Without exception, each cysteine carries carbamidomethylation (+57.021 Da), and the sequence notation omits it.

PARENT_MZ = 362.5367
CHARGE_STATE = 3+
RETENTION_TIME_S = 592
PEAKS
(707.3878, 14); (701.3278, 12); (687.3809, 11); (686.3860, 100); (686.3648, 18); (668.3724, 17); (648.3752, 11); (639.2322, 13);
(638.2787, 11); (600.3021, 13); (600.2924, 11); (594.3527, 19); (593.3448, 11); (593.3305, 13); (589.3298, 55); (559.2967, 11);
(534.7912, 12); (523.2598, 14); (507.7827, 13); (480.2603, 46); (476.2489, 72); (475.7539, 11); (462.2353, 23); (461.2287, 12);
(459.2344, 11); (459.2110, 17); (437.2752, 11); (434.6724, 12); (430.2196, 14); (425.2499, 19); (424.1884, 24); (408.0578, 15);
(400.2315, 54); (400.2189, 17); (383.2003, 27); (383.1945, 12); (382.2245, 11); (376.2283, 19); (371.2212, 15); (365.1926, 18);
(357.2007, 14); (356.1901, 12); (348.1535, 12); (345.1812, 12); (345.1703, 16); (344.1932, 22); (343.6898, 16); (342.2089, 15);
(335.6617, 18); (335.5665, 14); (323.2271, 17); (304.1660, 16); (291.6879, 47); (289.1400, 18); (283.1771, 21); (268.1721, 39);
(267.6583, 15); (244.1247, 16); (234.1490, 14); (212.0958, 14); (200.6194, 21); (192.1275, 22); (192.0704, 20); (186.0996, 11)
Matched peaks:
- 200.6194: b3^2
- 234.1490: y2
- 343.6898: y6^2
- 344.1932: y3-H2O
- 345.1812: y3-NH3
- 382.2245: b3-H2O
- 383.2003: b3-NH3
- 400.2315: b3
- 476.2489: y4
- 480.2603: b4-NH3
- 589.3298: y5
- 593.3448: b5-NH3
- 668.3724: y6-H2O
- 686.3860: y6
- 707.3878: b6-NH3
Ranked matches:
  KRDPINQSK	0.80
Measured neutral mass: 1084.588 Da

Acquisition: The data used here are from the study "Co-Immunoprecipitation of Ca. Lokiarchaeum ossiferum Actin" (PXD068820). Sample from Candidatus Lokiarchaeum ossiferum. Conditions of this sample: material: formaldehyde-crosslinked cell lysate; treatment: anti-Lokiactin antibody pull-down; extract: immunoprecipitation, on-bead digest. Protease for the digest: trypsin. MS/MS acquired on timsTOF HT.